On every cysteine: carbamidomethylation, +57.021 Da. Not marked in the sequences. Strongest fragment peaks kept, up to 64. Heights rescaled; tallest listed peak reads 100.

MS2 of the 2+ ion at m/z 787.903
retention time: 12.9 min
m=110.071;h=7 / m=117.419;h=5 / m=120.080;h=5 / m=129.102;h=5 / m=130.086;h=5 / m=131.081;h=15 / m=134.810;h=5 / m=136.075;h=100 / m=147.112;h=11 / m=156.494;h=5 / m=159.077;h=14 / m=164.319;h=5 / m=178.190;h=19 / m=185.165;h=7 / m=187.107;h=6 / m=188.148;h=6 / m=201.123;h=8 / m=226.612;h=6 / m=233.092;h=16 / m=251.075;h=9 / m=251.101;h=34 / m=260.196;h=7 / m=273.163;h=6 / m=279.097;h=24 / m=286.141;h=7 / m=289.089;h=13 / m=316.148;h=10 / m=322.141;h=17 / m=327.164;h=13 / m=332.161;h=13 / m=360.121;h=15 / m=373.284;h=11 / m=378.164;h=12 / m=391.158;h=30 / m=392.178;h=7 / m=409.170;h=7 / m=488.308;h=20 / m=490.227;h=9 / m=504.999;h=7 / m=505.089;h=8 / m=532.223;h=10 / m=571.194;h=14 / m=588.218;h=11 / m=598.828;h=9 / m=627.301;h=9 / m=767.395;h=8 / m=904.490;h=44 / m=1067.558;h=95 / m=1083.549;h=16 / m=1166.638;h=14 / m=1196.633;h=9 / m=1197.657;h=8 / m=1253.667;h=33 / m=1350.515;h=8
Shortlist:
1) SAYSVYSETVDLIK | 0.99
Modified residues: none | Chemical formula: C71H111N15O25 | Intensity explained: 63% | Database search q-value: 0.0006 | Neutral mass: 1573.791 Da | Order not fixed by the main ion series: S1-A2, S7-V10
Fragment annotation: {"147.112": "y1+", "260.196": "y2+", "373.284": "y3+", "488.308": "y4+", "904.490": "y8+", "1067.558": "y9+", "1166.638": "y10+", "1253.667": "y11+", "159.077": "b2+", "322.141": "b3+", "409.170": "b4+", "129.102": "y1-H2O+", "130.086": "y1-NH3+", "391.158": "b4-H2O+", "490.227": "b5-H2O+", "131.081": "a2+", "187.107": "internal-SV", "201.123": "internal-TV", "233.092": "internal-YS-H2O", "251.101": "internal-YS", "316.148": "internal-TVD", "136.075": "immonium Y"}

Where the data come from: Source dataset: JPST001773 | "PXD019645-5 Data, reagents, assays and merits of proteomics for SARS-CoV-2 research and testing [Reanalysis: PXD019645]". Digestion protease: trypsin. The mass spectrometer was Orbitrap Fusion Lumos.